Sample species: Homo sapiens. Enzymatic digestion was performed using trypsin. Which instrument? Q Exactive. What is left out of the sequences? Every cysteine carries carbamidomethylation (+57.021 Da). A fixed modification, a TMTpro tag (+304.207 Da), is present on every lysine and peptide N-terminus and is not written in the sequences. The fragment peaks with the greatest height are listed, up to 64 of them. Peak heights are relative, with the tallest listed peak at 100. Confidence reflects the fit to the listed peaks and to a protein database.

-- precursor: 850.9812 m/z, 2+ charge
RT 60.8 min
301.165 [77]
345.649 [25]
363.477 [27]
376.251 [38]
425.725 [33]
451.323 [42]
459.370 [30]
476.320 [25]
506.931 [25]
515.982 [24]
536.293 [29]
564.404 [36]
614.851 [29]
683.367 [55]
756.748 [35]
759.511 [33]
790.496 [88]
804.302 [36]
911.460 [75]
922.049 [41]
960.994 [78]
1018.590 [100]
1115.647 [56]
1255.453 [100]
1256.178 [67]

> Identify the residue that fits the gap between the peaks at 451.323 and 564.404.
The difference is 113.081, which corresponds to leucine or isoleucine (L/I), residue mass 113.084.

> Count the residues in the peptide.
It has 10 residues.

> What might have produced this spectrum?
- SGSFPMPELK, probability 0.99

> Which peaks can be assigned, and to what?
451.323 (y1) | 536.293 (b3) | 564.404 (y2) | 683.367 (b4) | 790.496 (y4) | 911.460 (b6) | 1018.590 (y6)